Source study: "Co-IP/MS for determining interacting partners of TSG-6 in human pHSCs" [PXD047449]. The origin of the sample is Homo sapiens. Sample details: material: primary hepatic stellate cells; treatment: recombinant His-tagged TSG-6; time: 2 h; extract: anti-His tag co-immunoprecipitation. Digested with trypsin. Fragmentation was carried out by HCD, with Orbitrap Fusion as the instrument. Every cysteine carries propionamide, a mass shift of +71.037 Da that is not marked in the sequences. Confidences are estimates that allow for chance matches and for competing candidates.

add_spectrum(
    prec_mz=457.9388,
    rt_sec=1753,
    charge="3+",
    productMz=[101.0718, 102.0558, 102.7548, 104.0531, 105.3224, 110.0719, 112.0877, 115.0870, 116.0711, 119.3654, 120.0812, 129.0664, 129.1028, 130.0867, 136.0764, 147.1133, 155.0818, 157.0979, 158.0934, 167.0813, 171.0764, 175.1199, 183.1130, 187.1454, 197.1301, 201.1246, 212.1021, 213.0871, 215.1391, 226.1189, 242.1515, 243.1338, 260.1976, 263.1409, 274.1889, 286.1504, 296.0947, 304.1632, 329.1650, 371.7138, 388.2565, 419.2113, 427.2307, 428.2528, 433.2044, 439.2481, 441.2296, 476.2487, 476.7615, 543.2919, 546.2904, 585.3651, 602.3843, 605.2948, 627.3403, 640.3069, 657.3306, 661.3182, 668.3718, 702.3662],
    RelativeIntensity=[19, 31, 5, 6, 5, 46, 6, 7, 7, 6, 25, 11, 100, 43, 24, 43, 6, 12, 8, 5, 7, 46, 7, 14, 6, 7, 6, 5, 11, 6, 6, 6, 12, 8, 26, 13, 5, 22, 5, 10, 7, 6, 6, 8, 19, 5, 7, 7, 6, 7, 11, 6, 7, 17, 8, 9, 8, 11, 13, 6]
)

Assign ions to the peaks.
147.11	y1 +K
260.20	y2 +L
187.15	y3++ +L
602.38	y5 +QT
286.15	b2 +RE
543.29	b4 +KE
657.33	b5 +N
329.17	b5++
129.10	y1-H2O
130.09	y1-NH3
585.37	y5-NH3
263.14	b4-H2O++
640.31	b5-NH3
441.23	b7-NH3++
101.07	Imm-Q
102.06	Imm-E
112.09	Imm-R-NH3

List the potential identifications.
REKENIQTLLK (prob. 99%)

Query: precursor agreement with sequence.
The error is +4.7 ppm relative to the theoretical m/z of 457.9367.

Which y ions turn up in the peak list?
y1, y2, y3 and y5.